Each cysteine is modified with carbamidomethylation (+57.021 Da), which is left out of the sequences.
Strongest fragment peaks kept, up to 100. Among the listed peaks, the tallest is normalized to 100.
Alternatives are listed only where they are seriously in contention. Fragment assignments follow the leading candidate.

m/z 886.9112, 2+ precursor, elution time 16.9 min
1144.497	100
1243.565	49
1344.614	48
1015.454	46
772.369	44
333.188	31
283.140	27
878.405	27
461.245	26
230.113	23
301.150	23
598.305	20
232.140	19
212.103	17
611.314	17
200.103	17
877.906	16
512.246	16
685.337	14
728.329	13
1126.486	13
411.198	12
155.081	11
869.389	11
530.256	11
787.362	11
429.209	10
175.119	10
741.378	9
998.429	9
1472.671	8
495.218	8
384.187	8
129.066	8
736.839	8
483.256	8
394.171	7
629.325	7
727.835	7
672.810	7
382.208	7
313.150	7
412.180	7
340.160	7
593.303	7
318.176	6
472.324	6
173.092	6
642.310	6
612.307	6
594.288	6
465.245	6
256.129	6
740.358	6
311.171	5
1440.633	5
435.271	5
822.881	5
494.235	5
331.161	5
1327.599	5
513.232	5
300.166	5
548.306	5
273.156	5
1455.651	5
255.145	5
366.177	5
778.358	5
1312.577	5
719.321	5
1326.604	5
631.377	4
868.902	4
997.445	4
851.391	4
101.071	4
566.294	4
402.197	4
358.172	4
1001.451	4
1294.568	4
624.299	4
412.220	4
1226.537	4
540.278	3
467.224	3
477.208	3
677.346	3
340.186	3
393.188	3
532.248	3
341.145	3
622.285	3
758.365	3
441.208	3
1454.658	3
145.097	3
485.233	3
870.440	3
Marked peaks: 1144.497 -> y10; 1243.565 -> y11; 1344.614 -> y12; 1015.454 -> y9; 772.369 -> y7; 333.188 -> y3; 283.140 -> b4-H2O; 878.405 -> precursor-NH3^2; 461.245 -> y4; 230.113 -> internal-TQ; 301.150 -> b4; 598.305 -> y5; 232.140 -> y2; 212.103 -> internal-TQ-H2O; 611.314 -> b7-H2O; 200.103 -> b3; 877.906 -> precursor-H2O^2; 512.246 -> b6-H2O; 685.337 -> y6; 728.329 -> y13-NH3^2; 1126.486 -> y10-H2O; 411.198 -> b5-H2O; 155.081 -> internal-AT-H2O; 530.256 -> b6; 787.362 -> y14^2; 429.209 -> b5; 175.119 -> y1; 998.429 -> y9-NH3; 1472.671 -> y13; 129.066 -> b2; 736.839 -> y13^2; 629.325 -> b7; 727.835 -> y13-H2O^2; 672.810 -> y12^2; 313.150 -> internal-TQT-H2O; 412.180 -> b5-NH3; 173.092 -> internal-AT; 740.358 -> b8-H2O; 1440.633 -> b14; 822.881 -> y15^2; 331.161 -> internal-TQT; 1327.599 -> y12-H2O M+1; 513.232 -> b6-NH3; 273.156 -> a4; 1455.651 -> y13-NH3; 778.358 -> y14-H2O^2; 1312.577 -> b13; 1326.604 -> y12-H2O; 997.445 -> y9-H2O; 851.391 -> y16^2; 101.071 -> a2; 402.197 -> internal-ATQT; 358.172 -> internal-GATQ; 1001.451 -> b10; 1294.568 -> b13-H2O; 1226.537 -> y11-NH3; 622.285 -> y11^2; 758.365 -> b8; 1454.658 -> y13-H2O; 145.097 -> internal-AT-CO
Best hit: AGATQTVEQDSSHQTGR 99%
Modified residues: none
Formula: C69H113N25O30
Backbone bonds with an ion: 15 of 16
Organism: Homo sapiens
Precursor neutral mass: 1771.808 Da

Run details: Organism of origin: Homo sapiens. Experimental condition: material: saliva; clinical group: healthy; fraction: 6. The spectra were recorded with HCD fragmentation.